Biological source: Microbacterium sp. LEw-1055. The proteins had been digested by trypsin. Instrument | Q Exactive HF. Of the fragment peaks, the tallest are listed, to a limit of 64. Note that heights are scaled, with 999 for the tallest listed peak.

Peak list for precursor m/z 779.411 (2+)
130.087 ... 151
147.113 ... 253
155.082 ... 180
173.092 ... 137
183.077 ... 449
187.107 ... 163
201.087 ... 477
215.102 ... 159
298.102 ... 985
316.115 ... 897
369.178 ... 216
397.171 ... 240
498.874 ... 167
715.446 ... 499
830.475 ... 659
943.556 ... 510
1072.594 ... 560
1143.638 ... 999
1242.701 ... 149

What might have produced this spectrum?
EADVAEIDALREVK
Confidence: high, 99%
Lower-ranked matches: none close

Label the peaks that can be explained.
y1-NH3 (130.087), y1 (147.113), a2 (173.092), b2-H2O (183.077), int. DV-CO (187.107), b2 (201.087), int. DV (215.102), b3-H2O (298.102), b3 (316.115), b4-H2O (397.171), y6 (715.446), y7 (830.475), y8 (943.556), y9 (1072.594), y10 (1143.638), y11 (1242.701)

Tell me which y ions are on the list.
y1, y6, y7, y8, y9, y10 and y11.

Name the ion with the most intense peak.
What appears at m/z 1143.638 is y10, namely the last 10 residues (AEIDALREVK), charge 1+.

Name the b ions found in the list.
b2 and b3.

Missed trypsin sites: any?
The peptide has 1, after R11.